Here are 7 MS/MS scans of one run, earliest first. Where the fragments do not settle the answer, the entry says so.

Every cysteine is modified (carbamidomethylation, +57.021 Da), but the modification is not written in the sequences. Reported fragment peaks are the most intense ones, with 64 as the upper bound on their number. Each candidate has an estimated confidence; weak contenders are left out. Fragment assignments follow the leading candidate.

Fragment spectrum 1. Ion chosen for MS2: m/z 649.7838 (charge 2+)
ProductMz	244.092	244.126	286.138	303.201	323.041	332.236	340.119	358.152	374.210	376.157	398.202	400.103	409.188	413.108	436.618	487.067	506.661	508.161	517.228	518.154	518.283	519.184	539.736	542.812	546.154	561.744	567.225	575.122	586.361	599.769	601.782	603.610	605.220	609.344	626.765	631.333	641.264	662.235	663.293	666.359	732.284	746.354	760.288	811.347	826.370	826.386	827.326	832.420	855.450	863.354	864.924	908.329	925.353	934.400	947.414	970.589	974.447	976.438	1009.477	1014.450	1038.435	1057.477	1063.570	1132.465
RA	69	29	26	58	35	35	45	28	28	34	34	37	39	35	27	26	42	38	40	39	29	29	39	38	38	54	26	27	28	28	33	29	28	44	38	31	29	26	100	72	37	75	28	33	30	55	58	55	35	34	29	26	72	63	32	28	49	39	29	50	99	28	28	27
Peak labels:
- 663.293: y6
- 925.353: y8
- 1038.435: y9
- 374.210: b3
- 244.126: y2-NH3
- 908.329: y8-NH3
- 974.447: y9-CH4SO
- 641.264: prec-NH3 2+
Sequences that fit: {"LM(ox)LDM(ox)DGTENK": "medium, 70%", "IM(ox)LDM(ox)DGTENK": "very low, 20%"}
The sequence fits with Ile and with Leu.

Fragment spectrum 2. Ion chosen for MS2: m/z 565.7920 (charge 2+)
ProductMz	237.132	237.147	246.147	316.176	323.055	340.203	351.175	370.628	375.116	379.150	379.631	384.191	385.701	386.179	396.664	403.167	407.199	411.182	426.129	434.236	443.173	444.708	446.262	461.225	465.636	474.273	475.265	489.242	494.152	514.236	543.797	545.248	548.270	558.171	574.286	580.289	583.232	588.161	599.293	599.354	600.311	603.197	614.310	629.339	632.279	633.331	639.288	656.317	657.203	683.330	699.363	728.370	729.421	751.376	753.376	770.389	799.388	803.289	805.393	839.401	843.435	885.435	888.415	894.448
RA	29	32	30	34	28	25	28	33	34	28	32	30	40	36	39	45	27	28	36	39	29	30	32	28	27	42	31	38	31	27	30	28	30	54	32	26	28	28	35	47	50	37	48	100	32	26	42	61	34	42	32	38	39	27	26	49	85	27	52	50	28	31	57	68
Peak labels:
- 475.265: y4
- 894.448: y8
- 237.132: b2
- 351.175: b3
- 599.293: b5
- 656.317: b6
- 639.288: b6-NH3
Sequences that fit: {"HVNTFGAAWK": "fairly high, 90%"}
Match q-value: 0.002

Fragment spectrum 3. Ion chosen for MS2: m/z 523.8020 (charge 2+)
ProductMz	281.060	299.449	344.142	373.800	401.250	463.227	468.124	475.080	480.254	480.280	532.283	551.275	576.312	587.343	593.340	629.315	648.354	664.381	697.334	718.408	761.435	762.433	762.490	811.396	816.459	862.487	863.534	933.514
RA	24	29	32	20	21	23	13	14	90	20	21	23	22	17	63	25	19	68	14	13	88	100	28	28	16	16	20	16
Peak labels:
- 480.254: y4
- 593.340: y5
- 664.381: y6
- 761.435: y7
- 862.487: y8
- 933.514: y9
- 463.227: y4-NH3
- 576.312: y5-NH3
Sequences that fit: {"LATPALFGTR": "high, 99%"}
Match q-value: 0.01

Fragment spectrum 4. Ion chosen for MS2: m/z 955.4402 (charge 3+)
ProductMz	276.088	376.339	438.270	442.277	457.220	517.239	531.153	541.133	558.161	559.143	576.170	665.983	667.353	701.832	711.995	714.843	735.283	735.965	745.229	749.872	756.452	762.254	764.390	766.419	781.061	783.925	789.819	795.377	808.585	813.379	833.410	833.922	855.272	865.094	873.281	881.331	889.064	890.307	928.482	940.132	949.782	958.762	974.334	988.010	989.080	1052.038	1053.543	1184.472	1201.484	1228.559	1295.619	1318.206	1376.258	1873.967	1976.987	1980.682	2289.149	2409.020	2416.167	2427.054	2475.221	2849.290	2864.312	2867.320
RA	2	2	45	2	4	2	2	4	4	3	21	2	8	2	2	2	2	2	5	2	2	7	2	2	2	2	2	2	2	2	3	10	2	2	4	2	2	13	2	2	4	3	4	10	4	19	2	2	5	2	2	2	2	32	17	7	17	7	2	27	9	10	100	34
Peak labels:
- 438.270: y4
- 1873.967: y17
- 988.010: y18 2+
- 1052.038: y19 2+
- 2289.149: y20
- 2475.221: y22
- 1295.619: y23 2+
- 576.170: b5
- 762.254: b6
- 890.307: b7
- 1201.484: b10
- 2427.054: b21
- 928.482: y17-H2O 2+
- 558.161: b5-H2O
- 559.143: b5-NH3
- 745.229: b6-NH3
- 873.281: b7-NH3
- 974.334: b8-NH3
- 1184.472: b10-NH3
- 2409.020: b21-H2O
- 2864.312: prec
- 457.220: internal-PACK
Sequences that fit: {"CNDGEWQTPLPACKPQGVICDPPPK": "fairly high, 90%"}
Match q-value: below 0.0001

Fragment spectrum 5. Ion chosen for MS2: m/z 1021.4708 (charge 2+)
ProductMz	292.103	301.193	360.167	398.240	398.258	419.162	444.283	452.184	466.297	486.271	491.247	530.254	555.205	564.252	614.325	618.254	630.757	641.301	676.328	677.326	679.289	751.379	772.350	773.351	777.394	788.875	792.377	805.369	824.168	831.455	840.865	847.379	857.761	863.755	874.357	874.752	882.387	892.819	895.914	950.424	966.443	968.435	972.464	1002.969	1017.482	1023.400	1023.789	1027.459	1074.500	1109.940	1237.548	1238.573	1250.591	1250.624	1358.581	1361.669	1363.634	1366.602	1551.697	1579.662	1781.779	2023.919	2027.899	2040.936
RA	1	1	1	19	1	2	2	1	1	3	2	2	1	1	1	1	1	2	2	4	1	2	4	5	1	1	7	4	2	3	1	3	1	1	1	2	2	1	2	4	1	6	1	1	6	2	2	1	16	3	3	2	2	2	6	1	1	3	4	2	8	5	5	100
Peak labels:
- 398.240: y4
- 773.351: y8
- 1017.482: y10
- 1074.500: y11
- 1237.548: y12
- 1366.602: y13
- 1551.697: y15
- 840.865: y16 2+
- 1781.779: y17
- 491.247: b4
- 676.328: b6
- 805.369: b7
- 968.435: b8
- 882.387: y17-H2O 2+
- 530.254: b5-H2O
- 950.424: b8-H2O
Sequences that fit: {"IFTEGQEYGPFCGASPPGK": "high, 99%"}
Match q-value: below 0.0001

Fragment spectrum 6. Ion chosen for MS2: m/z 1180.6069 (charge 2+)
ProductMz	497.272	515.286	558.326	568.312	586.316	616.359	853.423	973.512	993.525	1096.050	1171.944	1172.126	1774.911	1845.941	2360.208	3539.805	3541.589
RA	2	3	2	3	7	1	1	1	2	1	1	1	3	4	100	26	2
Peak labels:
- 616.359: y5
- 993.525: y8
- 1774.911: y14
- 1845.941: y15
- 515.286: b6
- 586.316: b7
- 497.272: b6-H2O
- 568.312: b7-H2O
- 558.326: a7
- 2360.208: prec
Sequences that fit: {"GIGTSVAPQQEWLFTEENLLK": "very low, 30%", "GLGTSVAPQQEWIFTEENLLK": "very low, 30%"}
The sequence fits with Ile and with Leu.

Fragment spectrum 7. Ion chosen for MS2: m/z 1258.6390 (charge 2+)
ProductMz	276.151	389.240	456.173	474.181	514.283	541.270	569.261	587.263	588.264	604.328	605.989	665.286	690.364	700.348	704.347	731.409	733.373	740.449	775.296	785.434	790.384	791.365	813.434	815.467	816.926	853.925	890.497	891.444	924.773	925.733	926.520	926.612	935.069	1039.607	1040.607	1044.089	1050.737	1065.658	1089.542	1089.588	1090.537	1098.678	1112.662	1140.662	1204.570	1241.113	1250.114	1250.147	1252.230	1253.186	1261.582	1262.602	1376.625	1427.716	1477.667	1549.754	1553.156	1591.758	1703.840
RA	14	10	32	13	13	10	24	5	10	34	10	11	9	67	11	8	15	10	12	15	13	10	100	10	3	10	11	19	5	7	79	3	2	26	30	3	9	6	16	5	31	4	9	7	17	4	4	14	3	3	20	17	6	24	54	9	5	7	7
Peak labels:
- 1376.625: y11
- 1477.667: y12
- 1703.840: y14
- 813.434: b7
- 926.520: b8
- 1039.607: b9
- 1140.662: b10
- 587.263: y5-H2O
- 1112.662: a10
- 1250.114: prec-NH3 2+
- 474.181: internal-ESQE
- 1040.607: b9 iso1
Sequences that fit: {"LVTREDVILTVDCLFHESQEL": "low, 60%"}

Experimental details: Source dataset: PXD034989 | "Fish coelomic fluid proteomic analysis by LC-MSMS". For digestion, trypsin was used. Acquired on timsTOF Pro.